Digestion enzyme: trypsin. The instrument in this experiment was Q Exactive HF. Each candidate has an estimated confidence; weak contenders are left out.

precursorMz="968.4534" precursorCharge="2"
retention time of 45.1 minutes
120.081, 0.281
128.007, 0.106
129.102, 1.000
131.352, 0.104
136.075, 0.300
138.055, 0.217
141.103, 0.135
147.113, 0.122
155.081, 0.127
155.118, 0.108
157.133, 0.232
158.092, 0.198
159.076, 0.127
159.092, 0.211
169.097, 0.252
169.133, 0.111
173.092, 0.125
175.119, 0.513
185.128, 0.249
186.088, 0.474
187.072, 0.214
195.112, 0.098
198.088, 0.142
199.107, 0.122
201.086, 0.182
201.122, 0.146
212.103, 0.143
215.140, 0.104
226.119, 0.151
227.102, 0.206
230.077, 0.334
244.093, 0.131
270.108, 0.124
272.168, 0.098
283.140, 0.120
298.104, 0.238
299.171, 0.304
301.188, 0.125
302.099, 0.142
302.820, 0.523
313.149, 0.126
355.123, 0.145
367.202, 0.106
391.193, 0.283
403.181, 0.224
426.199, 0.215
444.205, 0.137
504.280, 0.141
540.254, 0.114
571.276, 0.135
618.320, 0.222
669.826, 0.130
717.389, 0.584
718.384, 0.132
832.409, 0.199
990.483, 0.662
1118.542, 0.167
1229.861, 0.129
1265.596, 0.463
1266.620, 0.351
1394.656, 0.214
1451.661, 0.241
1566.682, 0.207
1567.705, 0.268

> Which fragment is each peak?
175.119 is y1 | 391.193 is y3 | 504.280 is y4 | 618.320 is y5 | 717.389 is y6 | 832.409 is y7 | 990.483 is y9 | 1118.542 is y10 | 1394.656 is y12 | 1451.661 is y13 | 185.128 is b2 | 299.171 is b3 | 158.092 is y1-NH3 | 157.133 is a2 | 244.093 is internal ADG | 302.099 is internal DGE | 444.205 is internal NLSE | 120.081 is imm F

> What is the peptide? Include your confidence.
LANADGEFQSADVNLSER (confidence 0.99)

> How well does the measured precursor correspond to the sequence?
Calculated m/z 968.4558 implies an error of -2.5 ppm.

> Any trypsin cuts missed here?
The peptide contains none.

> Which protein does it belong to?
Cyanovirin-N homolog (ALT_8877, A0AAN5YQ15, Aspergillus lentulus), residues 78 to 95; number of other genes with the same peptide: 1.

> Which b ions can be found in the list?
b2 and b3.